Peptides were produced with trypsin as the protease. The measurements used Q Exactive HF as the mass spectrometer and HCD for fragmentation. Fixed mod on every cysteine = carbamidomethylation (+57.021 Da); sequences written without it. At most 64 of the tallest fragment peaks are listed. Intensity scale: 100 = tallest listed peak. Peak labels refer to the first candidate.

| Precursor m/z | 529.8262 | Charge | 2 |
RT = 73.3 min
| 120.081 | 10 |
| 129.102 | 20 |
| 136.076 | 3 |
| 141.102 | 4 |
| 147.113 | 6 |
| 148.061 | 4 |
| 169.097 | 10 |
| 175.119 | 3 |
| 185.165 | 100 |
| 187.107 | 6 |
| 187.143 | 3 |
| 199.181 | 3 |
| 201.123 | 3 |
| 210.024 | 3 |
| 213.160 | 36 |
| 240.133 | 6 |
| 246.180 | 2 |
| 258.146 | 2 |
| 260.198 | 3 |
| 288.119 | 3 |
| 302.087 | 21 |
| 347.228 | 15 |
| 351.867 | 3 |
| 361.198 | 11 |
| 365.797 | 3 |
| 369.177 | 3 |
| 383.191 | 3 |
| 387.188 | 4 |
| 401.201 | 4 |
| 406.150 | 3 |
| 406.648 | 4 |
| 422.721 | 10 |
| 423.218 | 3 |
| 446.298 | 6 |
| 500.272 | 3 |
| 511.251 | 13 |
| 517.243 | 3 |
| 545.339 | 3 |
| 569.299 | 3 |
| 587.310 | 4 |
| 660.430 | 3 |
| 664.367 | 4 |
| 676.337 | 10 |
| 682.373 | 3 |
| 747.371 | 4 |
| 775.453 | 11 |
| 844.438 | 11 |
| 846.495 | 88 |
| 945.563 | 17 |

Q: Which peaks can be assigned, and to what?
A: 147.11 -> y1 | 260.20 -> y2 | 347.23 -> y3 | 446.30 -> y4 | 660.43 -> y6 | 775.45 -> y7 | 846.50 -> y8 | 945.56 -> y9 | 213.16 -> b2 | 500.27 -> b5 | 129.10 -> y1-H2O | 185.17 -> a2 | 169.10 -> int. VS-H2O | 187.11 -> int. VS | 201.12 -> int. SI | 288.12 -> int. ADT | 387.19 -> int. VADT | 401.20 -> int. ADTL

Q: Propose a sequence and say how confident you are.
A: IVADTLVSIK
Chance of being right: 99%
Lower-ranked matches: none

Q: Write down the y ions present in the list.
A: y1, y2, y3, y4, y6, y7, y8 and y9.

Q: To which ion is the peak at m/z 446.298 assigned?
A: Ion y4 is the peak at m/z 446.298: the last 4 residues (VSIK), charge 1+.

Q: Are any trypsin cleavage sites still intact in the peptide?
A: There are none.

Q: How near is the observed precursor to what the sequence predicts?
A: The calculated value is m/z 529.8264, and the resulting error is -0.4 ppm.